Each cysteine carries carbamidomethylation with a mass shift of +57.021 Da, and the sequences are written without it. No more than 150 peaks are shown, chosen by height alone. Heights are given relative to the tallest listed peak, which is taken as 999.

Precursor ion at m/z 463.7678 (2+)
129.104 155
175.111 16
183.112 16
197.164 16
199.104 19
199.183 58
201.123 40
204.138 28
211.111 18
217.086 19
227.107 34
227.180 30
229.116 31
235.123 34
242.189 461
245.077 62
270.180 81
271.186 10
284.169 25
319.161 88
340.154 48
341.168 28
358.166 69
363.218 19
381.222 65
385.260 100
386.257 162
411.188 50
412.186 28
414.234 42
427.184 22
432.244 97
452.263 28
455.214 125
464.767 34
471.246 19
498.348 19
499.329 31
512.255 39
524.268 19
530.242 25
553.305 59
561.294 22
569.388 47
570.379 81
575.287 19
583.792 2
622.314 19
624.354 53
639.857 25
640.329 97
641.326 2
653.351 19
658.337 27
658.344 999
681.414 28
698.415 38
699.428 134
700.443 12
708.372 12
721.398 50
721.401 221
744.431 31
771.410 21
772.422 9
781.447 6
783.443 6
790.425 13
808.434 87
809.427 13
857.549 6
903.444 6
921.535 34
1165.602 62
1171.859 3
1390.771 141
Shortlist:
#1 EVEAIPLR, 90%
PTMs: none
Elemental formula: C41H71N11O13
Mass error: -2.4 ppm
Matched intensity: 11%
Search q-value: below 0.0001
Assigned peaks:
385.260 y(3)
358.166 b(3)
411.188 b(4)-H2O
340.154 b(3)-H2O
569.388 y(5)
201.123 a(2)
698.415 y(6)
229.116 b(2)
681.414 y(6)-NH3
498.348 y(4)
524.268 b(5)-H2O
211.111 b(2)-H2O

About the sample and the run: Digestion protease: trypsin.